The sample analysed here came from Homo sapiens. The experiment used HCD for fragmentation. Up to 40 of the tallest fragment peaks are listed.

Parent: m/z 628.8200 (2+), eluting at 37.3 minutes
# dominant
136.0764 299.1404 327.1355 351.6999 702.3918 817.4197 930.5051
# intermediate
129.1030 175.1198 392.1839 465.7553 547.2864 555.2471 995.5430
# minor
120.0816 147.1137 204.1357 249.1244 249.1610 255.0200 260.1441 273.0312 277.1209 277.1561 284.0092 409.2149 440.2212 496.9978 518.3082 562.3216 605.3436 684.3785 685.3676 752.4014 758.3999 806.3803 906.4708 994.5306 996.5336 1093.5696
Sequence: YYLDPSSQKR
Est. probability: 99%
Mods: none; Chemical formula: C56H85N15O18; Theoretical neutral mass: 1255.6197 Da; Mass error: +4.6 ppm; Explained intensity: 86%; From protein: N-alpha-acetyltransferase 15, NatA auxiliary subunit (NAA15, Q9BXJ9); Residues: 773-782
Peak identities: 136.0764 (immonium Y) | 175.1198 (y1) | 249.1610 (int YL-28) | 277.1561 (int YL) | 299.1404 (a2) | 327.1355 (b2) | 351.6999 (y6^2+) | 392.1839 (int YLD) | 409.2149 (y7^2+) | 440.2212 (b3) | 465.7553 (y8^2+) | 518.3082 (y4) | 547.2864 (y9^2+) | 555.2471 (b4) | 605.3436 (y5) | 684.3785 (y6-18) | 685.3676 (y6-17) | 702.3918 (y6) | 817.4197 (y7) | 930.5051 (y8) | 1093.5696 (y9)